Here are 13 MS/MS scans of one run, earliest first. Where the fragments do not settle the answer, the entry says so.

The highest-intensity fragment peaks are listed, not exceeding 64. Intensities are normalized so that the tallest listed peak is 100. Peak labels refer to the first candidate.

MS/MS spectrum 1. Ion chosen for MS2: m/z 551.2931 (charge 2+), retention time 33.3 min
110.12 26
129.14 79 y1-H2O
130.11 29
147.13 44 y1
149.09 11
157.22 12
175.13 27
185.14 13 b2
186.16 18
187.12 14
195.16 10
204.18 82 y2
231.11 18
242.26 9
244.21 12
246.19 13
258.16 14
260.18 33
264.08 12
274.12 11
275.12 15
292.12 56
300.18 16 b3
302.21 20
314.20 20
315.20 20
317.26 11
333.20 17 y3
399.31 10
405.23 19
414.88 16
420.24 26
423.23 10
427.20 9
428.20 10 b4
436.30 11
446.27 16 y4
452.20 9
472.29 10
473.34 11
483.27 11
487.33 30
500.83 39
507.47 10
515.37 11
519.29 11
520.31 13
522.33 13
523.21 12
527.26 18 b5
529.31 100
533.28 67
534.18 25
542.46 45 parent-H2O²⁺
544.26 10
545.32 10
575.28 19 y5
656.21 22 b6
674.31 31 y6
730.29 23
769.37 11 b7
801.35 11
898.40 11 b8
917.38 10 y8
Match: (+26.02)-TGDKVELEGK (0.65); or none of these (0.35)

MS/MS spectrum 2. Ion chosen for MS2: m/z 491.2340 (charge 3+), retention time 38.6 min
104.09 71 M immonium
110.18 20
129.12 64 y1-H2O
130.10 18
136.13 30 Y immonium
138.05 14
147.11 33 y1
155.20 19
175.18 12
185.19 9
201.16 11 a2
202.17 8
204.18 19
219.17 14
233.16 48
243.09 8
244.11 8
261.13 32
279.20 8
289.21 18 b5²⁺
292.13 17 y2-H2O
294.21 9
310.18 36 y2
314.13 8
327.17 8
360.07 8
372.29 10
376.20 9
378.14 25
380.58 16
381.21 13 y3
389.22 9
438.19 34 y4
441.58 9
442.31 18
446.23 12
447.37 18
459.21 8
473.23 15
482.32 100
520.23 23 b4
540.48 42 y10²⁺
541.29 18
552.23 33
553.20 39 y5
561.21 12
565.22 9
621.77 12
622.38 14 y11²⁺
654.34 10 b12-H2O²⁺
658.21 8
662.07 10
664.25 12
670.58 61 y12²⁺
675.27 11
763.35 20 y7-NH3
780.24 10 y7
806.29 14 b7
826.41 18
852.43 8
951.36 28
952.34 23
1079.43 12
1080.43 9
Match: MPYKGDNIN(+0.98)GAYK (0.98)
Precursor mass error: -0.8 ppm; Cleavages seen: 12 of 12

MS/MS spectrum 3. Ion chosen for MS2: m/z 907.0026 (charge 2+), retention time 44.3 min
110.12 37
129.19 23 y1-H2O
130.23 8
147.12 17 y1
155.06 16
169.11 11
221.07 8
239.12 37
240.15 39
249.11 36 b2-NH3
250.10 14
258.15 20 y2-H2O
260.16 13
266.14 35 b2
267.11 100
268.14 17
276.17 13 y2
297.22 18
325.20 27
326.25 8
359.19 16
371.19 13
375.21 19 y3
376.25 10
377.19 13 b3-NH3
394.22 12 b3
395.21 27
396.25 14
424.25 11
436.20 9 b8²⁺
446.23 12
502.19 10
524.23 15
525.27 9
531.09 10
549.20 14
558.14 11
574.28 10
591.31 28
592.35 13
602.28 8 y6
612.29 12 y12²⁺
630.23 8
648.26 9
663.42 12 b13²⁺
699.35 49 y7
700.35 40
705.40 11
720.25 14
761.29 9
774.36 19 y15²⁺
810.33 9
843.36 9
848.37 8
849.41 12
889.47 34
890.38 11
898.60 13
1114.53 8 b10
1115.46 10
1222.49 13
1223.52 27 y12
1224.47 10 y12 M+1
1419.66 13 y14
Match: HQKPVPALN(+0.98)QPGGIVEK (0.50); or HQKPVPALNQ(+0.98)PGGIVEK (0.30); or HQ(+0.98)KPVPALNQPGGIVEK (0.10)

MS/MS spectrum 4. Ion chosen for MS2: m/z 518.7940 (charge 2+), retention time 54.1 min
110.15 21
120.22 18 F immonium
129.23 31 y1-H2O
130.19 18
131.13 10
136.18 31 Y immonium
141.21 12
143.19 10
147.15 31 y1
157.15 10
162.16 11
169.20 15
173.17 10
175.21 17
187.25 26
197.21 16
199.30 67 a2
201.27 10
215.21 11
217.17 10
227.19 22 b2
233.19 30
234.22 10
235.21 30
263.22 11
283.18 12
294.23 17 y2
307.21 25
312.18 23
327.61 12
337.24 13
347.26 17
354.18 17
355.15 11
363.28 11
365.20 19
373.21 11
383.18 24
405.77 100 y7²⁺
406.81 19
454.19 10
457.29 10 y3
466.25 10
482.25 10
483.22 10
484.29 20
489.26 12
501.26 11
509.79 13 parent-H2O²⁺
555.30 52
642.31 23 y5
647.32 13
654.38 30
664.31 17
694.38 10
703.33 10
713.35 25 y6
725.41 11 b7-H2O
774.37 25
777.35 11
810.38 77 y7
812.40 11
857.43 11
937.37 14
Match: ILPANAYFK (0.85); or none of these (0.15)
Precursor mass error: -1.8 ppm; Cleavages seen: 6 of 8

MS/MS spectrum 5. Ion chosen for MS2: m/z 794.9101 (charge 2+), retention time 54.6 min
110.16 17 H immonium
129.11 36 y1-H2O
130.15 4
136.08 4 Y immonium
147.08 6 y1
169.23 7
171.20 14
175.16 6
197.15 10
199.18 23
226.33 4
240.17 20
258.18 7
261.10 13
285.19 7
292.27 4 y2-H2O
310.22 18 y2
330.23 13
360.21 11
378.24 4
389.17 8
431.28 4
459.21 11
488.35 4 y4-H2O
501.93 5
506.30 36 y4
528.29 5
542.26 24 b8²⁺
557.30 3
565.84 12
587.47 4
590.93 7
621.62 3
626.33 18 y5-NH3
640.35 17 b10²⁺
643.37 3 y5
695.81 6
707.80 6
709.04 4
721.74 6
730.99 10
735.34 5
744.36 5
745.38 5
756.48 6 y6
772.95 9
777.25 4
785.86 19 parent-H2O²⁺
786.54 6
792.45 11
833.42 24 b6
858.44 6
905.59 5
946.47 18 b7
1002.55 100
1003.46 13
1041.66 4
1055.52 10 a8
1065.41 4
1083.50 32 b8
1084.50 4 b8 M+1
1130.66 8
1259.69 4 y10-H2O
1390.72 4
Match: (+42.01)-LRDQYDLHPVYK (0.60); or none of these (0.40)

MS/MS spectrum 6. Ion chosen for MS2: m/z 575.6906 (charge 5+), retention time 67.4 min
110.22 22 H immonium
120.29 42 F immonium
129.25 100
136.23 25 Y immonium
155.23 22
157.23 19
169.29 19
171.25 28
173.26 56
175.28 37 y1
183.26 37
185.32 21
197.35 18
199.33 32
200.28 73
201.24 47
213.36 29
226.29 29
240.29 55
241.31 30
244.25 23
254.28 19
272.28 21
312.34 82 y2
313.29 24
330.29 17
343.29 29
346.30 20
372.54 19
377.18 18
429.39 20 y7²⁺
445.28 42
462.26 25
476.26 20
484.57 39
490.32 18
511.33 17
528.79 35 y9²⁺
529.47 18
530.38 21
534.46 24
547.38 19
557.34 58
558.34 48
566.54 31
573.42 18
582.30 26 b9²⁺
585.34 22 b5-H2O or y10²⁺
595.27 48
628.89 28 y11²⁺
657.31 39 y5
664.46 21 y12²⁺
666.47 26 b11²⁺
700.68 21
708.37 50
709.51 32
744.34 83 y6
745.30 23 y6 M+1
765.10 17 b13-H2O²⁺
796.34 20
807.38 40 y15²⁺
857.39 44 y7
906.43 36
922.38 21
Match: EKPTFIYHFPASQASLAQISTEDHR at M+1 (0.99)
Cleavages seen: 11 of 24; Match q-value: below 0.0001

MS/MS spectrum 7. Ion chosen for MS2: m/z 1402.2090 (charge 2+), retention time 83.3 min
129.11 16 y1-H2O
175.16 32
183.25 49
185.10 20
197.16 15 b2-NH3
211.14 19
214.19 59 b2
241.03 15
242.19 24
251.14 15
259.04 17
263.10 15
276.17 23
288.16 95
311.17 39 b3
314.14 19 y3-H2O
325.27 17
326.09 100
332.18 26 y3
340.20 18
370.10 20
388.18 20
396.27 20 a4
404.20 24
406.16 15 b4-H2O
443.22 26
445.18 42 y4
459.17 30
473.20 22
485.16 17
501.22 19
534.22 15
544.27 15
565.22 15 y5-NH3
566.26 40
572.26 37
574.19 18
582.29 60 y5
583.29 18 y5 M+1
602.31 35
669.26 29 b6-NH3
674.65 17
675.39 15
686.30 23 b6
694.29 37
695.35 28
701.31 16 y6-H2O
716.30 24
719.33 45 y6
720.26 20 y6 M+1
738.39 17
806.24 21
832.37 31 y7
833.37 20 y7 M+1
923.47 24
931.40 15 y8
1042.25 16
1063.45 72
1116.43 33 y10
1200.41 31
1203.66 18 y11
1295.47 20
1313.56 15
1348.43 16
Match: VNPIDFENSEGNLGLSNAVLHHLANK at M+1 (0.45); or VNPIDFEN(+0.98)SEGNLGLSNAVLHHLANK (0.20); or VNPIDFENSEGN(+0.98)LGLSNAVLHHLANK (0.20); or none of these (0.15)

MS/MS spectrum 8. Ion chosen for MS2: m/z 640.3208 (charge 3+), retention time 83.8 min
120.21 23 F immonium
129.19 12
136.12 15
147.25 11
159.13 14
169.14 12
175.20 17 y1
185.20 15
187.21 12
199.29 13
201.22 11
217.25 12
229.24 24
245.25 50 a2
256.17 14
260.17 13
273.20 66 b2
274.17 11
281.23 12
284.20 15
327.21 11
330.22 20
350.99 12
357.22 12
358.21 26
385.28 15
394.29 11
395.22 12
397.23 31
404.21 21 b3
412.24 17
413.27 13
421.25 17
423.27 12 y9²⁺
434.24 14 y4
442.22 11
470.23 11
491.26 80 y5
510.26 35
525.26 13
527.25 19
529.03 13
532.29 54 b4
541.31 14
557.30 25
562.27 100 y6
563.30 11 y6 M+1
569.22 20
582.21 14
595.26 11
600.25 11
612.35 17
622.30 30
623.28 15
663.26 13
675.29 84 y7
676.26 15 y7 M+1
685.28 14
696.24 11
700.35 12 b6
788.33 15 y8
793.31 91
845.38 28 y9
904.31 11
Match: (+26.02)-VFMQPASEGTGIIAGGAMR (0.85); or none of these (0.15)
Precursor mass error: -1.8 ppm; Cleavages seen: 11 of 18; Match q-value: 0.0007

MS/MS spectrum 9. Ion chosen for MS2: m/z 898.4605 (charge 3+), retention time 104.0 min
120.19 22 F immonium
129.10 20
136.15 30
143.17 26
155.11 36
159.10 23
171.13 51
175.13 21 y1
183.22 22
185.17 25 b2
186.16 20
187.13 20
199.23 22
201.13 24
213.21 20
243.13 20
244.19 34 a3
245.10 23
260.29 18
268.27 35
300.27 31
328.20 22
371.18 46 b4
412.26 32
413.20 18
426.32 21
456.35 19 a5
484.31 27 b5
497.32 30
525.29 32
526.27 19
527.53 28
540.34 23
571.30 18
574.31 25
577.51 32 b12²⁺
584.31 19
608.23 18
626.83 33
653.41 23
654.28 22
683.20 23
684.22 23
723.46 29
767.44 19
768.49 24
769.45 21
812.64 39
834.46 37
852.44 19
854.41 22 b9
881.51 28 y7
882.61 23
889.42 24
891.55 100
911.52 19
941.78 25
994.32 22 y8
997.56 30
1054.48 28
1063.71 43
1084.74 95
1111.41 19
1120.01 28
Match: LASVIAQNGQATRQQMIFSNETQR at M+2 (0.40); or none of these (0.60)

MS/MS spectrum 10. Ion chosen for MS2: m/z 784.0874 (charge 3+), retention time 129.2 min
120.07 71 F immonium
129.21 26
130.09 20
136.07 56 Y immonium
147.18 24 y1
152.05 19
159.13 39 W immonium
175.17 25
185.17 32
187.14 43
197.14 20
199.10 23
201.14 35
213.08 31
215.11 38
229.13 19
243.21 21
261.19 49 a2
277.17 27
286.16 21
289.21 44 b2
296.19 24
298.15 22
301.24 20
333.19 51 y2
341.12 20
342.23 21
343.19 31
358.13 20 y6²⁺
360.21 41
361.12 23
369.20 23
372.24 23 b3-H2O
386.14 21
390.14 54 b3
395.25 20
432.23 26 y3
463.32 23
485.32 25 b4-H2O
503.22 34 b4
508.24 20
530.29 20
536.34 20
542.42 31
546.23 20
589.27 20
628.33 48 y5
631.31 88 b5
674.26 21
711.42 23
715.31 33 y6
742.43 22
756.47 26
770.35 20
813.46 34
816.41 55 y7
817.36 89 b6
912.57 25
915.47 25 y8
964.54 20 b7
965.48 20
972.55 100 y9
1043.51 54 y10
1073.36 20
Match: (+26.02)-VYTLQWFETLAGVTSPVVWK (0.85); or none of these (0.15)
Precursor mass error: -0.2 ppm; Cleavages seen: 15 of 19; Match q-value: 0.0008; Source protein: Putative tail sheath protein (SPN3US_0256, G5DEZ9); Position in protein: 227-246; Species: Salmonella phage

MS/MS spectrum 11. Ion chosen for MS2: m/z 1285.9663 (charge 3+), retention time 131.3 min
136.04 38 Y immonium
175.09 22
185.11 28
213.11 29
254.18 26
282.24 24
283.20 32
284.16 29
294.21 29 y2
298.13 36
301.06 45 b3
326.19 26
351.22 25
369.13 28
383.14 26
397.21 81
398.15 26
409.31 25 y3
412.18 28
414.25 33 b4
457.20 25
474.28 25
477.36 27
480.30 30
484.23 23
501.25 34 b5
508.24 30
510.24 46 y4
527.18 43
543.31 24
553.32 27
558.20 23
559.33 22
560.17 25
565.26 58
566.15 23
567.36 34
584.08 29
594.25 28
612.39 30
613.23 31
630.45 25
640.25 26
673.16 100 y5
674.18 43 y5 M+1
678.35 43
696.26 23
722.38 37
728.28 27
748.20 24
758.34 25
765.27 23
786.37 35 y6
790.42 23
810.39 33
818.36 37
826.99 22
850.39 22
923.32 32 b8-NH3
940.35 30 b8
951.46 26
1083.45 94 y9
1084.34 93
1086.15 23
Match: GNEISYFEPGLEPFTLNGDYIVDSLPSLIYTDFK at M+2 (0.85); or none of these (0.15)
Cleavages seen: 10 of 33; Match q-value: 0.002

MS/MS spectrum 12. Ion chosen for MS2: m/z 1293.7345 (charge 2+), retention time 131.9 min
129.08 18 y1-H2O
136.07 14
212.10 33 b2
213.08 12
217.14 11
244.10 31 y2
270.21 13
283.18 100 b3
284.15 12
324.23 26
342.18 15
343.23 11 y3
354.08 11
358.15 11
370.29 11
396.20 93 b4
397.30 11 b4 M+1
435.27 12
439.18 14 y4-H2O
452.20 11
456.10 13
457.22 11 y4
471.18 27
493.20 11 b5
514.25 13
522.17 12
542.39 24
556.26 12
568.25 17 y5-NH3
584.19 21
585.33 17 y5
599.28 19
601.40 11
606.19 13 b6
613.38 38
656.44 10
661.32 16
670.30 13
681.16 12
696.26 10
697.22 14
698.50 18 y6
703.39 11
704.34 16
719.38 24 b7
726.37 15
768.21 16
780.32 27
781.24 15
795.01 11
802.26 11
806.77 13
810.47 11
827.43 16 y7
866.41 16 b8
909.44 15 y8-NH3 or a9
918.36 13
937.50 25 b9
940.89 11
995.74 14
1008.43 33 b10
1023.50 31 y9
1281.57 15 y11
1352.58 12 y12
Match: (+26.02)-NAALPILFAALLAEEPVEIQNVPK (0.90)
Precursor mass error: +2.9 ppm; Cleavages seen: 18 of 23; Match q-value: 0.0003

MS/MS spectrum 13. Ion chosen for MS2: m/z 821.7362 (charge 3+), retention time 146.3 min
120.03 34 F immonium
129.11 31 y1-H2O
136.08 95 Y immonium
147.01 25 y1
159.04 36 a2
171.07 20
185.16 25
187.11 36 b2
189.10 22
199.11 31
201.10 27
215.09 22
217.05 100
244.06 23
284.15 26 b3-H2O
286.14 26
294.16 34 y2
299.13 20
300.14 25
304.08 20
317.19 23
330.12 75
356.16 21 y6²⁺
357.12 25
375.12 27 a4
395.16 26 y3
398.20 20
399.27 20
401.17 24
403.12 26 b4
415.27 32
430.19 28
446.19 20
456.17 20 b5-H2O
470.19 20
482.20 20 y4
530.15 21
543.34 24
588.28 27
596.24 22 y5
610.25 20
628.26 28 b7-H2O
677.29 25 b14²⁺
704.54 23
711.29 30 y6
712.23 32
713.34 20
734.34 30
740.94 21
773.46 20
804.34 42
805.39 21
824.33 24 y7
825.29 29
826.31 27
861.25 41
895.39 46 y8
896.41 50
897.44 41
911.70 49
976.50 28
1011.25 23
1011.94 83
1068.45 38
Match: VSDTAATVTGYADTTIALDNSTFK at M+1 (0.90)
Cleavages seen: 11 of 23

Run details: Organism of origin: Salmonella phage SPN3US. The study asks whether mass spectrometry can characterise the proteome of the giant Salmonella phage SPN3US during liquid infection of Salmonella Typhimurium. Cultures were infected with phage or mock-infected with buffer and sampled at several time points after infection. Whole-cell proteins were separated by SDS-PAGE and each lane was cut into slices for LC-MS/MS. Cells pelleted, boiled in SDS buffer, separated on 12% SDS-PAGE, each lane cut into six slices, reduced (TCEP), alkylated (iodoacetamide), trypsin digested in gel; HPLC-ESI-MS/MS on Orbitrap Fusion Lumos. Recorded for this sample: material: cells; medium: M9CA medium with glucose. Cleavage enzyme: trypsin. Acquisition instrument: Orbitrap Fusion Lumos. The fragment scans are low resolution (about ±0.5 m/z).